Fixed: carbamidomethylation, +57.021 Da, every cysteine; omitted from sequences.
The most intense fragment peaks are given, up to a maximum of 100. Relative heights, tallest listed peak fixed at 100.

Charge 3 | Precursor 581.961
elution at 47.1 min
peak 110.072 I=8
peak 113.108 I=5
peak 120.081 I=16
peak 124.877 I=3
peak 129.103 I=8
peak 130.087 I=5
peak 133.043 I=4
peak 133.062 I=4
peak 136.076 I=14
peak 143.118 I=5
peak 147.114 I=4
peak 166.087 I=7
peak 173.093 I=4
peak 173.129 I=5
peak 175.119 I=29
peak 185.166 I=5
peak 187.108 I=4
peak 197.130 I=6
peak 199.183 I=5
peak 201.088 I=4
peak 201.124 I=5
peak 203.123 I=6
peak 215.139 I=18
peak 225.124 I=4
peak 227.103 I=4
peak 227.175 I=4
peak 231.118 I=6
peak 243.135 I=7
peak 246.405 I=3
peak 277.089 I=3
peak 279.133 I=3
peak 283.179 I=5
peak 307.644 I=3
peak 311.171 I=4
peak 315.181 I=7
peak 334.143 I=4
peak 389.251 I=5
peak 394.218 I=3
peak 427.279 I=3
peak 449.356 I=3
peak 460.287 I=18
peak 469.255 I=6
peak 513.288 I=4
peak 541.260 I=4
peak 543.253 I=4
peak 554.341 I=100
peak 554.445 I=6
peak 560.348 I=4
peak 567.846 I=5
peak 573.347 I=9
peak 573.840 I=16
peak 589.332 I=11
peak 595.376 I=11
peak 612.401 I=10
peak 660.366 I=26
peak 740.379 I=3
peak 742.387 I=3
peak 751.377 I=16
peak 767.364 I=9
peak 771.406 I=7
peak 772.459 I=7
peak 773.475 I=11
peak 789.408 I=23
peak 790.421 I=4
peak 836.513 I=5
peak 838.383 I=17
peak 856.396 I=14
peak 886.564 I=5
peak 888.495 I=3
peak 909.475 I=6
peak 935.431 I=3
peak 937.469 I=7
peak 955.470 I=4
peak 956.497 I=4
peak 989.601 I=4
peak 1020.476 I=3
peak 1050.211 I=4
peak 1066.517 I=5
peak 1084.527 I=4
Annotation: 175.119: y1, 660.366: y6, 789.408: y7, 215.139: a2, 460.287: y4, 838.383: b7-18, 751.377: y13^2, 856.396: b7, 589.332: y5, 767.364: b6-18, 243.135: b2, 937.469: b8-18, 771.406: y7-18, 1066.517: b9-18, 389.251: y3, 133.043: imm(C(cam)), 955.470: b8, 1084.527: b9, 541.260: b4-18, 225.124: b2-18, 888.495: y8
Peptide: ELCRPEAVEAEATLR
Estimated confidence: 99%
PTMs: only the fixed ones; Molecular formula: C72H122N22O26S; Monoisotopic mass: 1742.8621 Da; Explained intensity: 36%; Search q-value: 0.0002; Precursor neutral mass: 1742.861 Da; Residues whose order the peaks leave open: E1-L2, C3-A7, T13-L14

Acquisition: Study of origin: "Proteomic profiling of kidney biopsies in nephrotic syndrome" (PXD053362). The biological material was derived from Homo sapiens. Recorded for this sample: material: laser-microdissected kidney biopsy tissue (FFPE); clinical group: idiopathic nephrotic syndrome. Protease for the digest: trypsin. Spectra were recorded on Orbitrap Exploris 480 using HCD fragmentation.